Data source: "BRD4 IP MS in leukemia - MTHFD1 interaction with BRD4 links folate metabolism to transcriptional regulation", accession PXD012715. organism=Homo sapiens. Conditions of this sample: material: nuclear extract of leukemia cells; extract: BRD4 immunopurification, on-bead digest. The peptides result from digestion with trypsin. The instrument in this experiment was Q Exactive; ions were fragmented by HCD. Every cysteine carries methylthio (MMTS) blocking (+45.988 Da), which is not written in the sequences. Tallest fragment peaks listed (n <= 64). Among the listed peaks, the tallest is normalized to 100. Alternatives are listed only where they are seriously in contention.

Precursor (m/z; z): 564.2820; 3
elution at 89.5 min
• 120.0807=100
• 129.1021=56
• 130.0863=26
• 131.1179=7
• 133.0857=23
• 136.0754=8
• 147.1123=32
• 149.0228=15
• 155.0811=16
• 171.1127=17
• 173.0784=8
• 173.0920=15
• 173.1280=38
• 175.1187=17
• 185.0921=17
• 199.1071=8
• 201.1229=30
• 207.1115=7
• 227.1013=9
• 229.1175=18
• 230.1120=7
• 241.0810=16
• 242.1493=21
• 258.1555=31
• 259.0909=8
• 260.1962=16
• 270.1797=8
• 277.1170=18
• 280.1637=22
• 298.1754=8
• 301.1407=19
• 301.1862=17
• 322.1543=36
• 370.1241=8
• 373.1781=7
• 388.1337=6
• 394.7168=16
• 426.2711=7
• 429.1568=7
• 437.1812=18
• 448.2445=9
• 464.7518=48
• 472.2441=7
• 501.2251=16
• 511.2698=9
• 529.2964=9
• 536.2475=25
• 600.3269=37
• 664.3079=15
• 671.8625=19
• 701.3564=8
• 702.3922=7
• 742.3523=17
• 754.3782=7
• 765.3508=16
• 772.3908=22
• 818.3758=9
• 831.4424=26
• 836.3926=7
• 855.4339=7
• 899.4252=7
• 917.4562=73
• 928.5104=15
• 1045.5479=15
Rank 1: LQEEELLATQVDM(ox)R
How sure: 0.99
Chemical formula: C70H119N19O27S; Theoretical neutral mass: 1689.8244 Da; Explained intensity: 21%; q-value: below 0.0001; Source protein: Coiled-coil domain-containing protein 50 (CCDC50, Q8IVM0); Location: 182-195; Observed mass: 1689.824 Da
Peak annotations:
y2: 322.1543
y2-CH4SO: 258.1555
y4: 536.2475
y7-CH4SO: 772.3908
b2: 242.1493
y3: 437.1812
b6: 742.3523
y1: 175.1187
y6: 765.3508
y5: 664.3079
y7-H2O: 818.3758
y6-CH4SO: 701.3564
b7: 855.4339
y7: 836.3926